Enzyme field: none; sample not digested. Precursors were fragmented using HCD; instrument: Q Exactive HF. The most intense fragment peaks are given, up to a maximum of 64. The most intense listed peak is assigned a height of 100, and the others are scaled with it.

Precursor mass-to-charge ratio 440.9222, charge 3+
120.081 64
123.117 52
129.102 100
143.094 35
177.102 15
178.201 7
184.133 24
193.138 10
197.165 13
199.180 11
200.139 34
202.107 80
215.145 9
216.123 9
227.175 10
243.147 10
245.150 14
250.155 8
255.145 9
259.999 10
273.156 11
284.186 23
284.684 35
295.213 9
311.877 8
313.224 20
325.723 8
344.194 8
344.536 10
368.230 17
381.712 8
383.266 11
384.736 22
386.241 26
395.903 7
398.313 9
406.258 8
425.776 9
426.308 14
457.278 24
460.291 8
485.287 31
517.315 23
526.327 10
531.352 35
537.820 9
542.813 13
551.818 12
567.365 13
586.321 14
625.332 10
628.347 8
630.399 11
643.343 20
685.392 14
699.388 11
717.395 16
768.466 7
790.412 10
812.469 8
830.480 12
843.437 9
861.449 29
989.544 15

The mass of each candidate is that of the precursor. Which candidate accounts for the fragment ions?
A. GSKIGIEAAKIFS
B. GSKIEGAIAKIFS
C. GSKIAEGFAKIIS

GSKIAEGFAKIIS, listed as C.

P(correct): 99%
Interpreted peaks:
- 120.08: imm F
- 531.35: y5
- 861.45: b9
- 386.24: b4
- 457.28: b5
- 313.22: KIA internal
- 643.34: b7
- 989.54: b10
- 426.31: AKII internal
- 586.32: b6
- 542.81: b11-H2O 2+
- 551.82: b11 2+
- 273.16: b3
- 790.41: b8
- 625.33: b7-H2O
- 843.44: b9-H2O
- 255.15: b3-H2O
- 460.29: FAKI internal